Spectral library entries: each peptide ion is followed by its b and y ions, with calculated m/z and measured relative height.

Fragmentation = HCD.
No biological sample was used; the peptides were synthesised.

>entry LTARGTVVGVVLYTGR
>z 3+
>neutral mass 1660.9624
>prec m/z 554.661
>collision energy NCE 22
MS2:
[175.119,1] "y1",[232.140,6] "y2",[305.171,9] "y5²⁺",[333.188,16] "y3",[350.211,1] "b7²⁺",[354.706,17] "y6²⁺",[404.240,4] "y7²⁺",[428.256,17] "b9²⁺",
[477.790,54] "b10²⁺",[496.251,100] "y4",[527.324,56] "b11²⁺",[583.866,13] "b12²⁺",[609.336,90] "y5",[665.398,2] "b13²⁺",[699.415,15] "b7",[708.404,51] "y6",
[798.483,13] "b8",[807.472,5] "y7",[855.505,41] "b9",[864.494,19] "y8",[954.573,53] "b10",[1053.641,17] "b11"

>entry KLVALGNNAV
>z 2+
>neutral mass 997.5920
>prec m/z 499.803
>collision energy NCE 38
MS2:
[118.086,97] "y1",[189.123,60] "y2",[242.186,26] "b2",[341.255,74] "b3",[405.745,8] "b8²⁺",[412.292,81] "b4",[441.264,6] "b9²⁺",[525.376,100] "b5",
[582.397,44] "b6",[696.440,74] "b7",[810.483,64] "b8"

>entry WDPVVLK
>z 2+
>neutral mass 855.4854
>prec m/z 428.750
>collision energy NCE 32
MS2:
[147.113,29] "y1",[260.197,35] "y2",[278.197,13] "y5²⁺",[302.114,11] "b2",[359.265,36] "y3",[458.334,11] "y4",[555.386,100] "y5",[670.413,22] "y6"

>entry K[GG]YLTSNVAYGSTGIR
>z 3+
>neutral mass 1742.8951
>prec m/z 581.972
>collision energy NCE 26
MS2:
[136.074,26] "immonium Y",[175.119,2] "y1",[345.224,4] "y3",[377.198,13] "y7²⁺",[406.208,4] "b2",[411.211,7] "b6²⁺",[412.717,3] "y8²⁺",[446.272,6] "y4",
[460.745,18] "b7²⁺",[496.264,9] "b8²⁺",[519.293,4] "b3",[533.304,17] "y5",[577.796,2] "b9²⁺",[590.326,84] "y6",[620.340,4] "b4",[707.372,6] "b5",
[753.389,100] "y7",[785.399,1] "b14²⁺",[821.415,61] "b6",[824.426,49] "y8",[920.484,20] "b7",[923.495,2] "y9",[991.521,28] "b8"

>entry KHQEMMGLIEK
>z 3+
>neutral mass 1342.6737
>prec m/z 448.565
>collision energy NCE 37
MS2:
[147.113,73] "y1",[197.614,1] "b3²⁺",[262.135,14] "b4²⁺",[266.161,38] "b2",[276.155,100] "y2",[327.655,8] "b5²⁺",[389.239,65] "y3",[393.175,1] "b6²⁺",
[394.220,17] "b3",[502.324,15] "y4",[523.262,24] "b4",[559.345,88] "y5",[654.303,22] "b5",[690.385,35] "y6",[785.343,1] "b6",[821.426,4] "y7",
[842.365,12] "b7",[955.449,9] "b8"

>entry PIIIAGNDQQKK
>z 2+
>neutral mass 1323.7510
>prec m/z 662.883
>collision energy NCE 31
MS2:
[147.113,9] "y1",[211.144,100] "b2",[275.208,5] "y2",[324.228,80] "b3",[403.266,3] "y3",[437.312,18] "b4",[444.730,7] "y8²⁺",[501.272,7] "y9²⁺",
[508.349,11] "b5",[531.325,7] "y4",[557.814,43] "y10²⁺",[565.371,3] "b6",[614.356,11] "y11²⁺",[646.352,4] "y5",[760.395,5] "y6",[794.441,4] "b8",
[817.416,53] "y7",[888.453,80] "y8",[1001.537,65] "y9",[1050.558,3] "b10",[1114.621,54] "y10",[1227.706,4] "y11"

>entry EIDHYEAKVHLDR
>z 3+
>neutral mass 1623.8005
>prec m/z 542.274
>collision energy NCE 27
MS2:
[175.119,33] "y1",[270.648,58] "y4²⁺",[320.182,42] "y5²⁺",[384.230,17] "y6²⁺",[403.230,33] "y3",[419.748,67] "y7²⁺",[484.270,17] "y8²⁺",[495.220,8] "b4",
[540.289,75] "y4",[543.267,17] "b9²⁺",[565.801,50] "y9²⁺",[611.796,8] "b10²⁺",[634.331,42] "y10²⁺",[639.357,33] "y5",[668.338,8] "b11²⁺",[691.844,100] "y11²⁺",
[725.852,8] "b12²⁺",[787.326,25] "b6",[838.489,17] "y7",[858.363,17] "b7",[986.458,8] "b8"